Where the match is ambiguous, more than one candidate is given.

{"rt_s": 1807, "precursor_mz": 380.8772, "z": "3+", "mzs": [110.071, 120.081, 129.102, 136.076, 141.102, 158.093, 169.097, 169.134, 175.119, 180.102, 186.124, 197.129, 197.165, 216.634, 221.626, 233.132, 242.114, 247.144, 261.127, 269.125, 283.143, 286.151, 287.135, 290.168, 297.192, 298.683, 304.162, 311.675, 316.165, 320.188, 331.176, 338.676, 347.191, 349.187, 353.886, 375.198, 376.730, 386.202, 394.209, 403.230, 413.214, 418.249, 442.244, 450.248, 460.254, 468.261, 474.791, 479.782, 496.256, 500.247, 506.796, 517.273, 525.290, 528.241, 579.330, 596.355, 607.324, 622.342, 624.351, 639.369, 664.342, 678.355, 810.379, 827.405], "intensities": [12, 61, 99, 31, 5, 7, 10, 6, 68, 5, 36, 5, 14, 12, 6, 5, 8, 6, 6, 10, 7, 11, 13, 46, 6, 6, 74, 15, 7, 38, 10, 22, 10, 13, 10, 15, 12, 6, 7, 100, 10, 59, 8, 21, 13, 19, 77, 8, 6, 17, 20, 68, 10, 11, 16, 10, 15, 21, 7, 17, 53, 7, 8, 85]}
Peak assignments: 175.12 y1; 304.16 y2; 403.23 y3; 517.27 y4; 664.34 y5; 827.41 y6; 186.12 b2; 624.35 b5; 158.09 y1-NH3; 286.15 y2-H2O; 287.14 y2-NH3; 386.20 y3-NH3; 500.25 y4-NH3; 810.38 y6-NH3; 169.10 b2-NH3; 297.19 b3-NH3; 460.25 b4-NH3; 607.32 b5-NH3; 596.36 a5; 375.20 precursor-NH3+++; 349.19 internal GKY; 496.26 internal GKYF; 120.08 F immonium; 136.08 Y immonium
Ranking:
- KGKYFNVER, 99%
Formula: C52H81N15O14 | Calculated monoisotopic mass: 1139.6087 Da | Backbone bonds with an ion: 7 of 8

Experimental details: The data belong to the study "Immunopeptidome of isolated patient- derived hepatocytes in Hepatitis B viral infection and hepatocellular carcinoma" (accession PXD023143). The sample originates from Homo sapiens. Conditions of this sample: extract: HLA-I bound peptides (immunoprecipitation). The peptides under study were measured in the absence of a protease digestion step. Fragment spectra were generated by HCD and measured on Orbitrap Fusion Lumos.